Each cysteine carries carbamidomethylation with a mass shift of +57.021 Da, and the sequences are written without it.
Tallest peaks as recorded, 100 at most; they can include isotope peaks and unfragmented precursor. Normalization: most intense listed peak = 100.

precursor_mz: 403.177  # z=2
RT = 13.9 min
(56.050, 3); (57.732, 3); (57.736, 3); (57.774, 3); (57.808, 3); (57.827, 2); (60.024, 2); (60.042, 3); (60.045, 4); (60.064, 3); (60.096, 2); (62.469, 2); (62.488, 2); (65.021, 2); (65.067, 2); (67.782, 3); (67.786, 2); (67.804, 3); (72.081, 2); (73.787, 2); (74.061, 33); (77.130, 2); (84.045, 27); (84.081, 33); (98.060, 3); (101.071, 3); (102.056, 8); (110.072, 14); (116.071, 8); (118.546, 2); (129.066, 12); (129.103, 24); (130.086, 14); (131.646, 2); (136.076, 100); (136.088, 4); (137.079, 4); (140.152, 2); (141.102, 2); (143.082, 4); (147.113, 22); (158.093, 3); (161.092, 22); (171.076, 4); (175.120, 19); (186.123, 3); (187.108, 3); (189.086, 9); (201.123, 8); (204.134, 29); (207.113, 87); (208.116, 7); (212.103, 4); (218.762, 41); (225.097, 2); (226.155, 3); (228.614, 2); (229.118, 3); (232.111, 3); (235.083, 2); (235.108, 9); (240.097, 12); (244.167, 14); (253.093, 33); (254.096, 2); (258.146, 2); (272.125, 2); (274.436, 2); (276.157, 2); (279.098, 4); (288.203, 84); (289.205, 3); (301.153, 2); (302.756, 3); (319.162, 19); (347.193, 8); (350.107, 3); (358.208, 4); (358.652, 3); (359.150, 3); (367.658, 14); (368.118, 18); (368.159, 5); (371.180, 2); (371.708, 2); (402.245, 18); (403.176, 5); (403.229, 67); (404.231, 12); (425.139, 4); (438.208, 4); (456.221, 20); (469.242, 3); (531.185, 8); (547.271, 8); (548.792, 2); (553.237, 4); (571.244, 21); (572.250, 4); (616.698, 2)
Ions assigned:
- immonium K-NH3, 84.081
- immonium H, 110.072
- y1-H2O, 129.103
- y1-NH3, 130.086
- immonium Y, 136.076
- immonium Y 13C, 137.079
- y1, 147.113
- y2-H2O, 186.123
- y2-NH3, 187.108
- y2, 204.134
- a2, 207.113
- a2 13C, 208.116
- y4 2+, 228.614
- b2, 235.108
- y3-H2O, 301.153
- y3, 319.162
- y6-H2O 2+, 358.652
- y6-H2O 2+ 13C, 359.150
- y6 2+, 367.658
- int. DHD, 368.118
- y6 2+ 13C, 368.159
- prec 2+, 403.176
- int. DHDG, 425.139
- y4-H2O, 438.208
- y4, 456.221
- int. YDHD, 531.185
- y5-H2O, 553.237
- y5, 571.244
- y5 13C, 572.250
Match: AYDHDGK
Est. probability: 99%
Calculated mass: 804.3402 Da; Bonds covered: 6 of 6; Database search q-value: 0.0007; Species: Drosophila melanogaster

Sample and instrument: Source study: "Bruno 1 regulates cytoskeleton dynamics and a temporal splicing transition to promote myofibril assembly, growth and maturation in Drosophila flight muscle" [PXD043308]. organism=Drosophila melanogaster. The sample: material: flight muscle. The protease here was trypsin. Spectra from Q Exactive HF, fragmentation method HCD.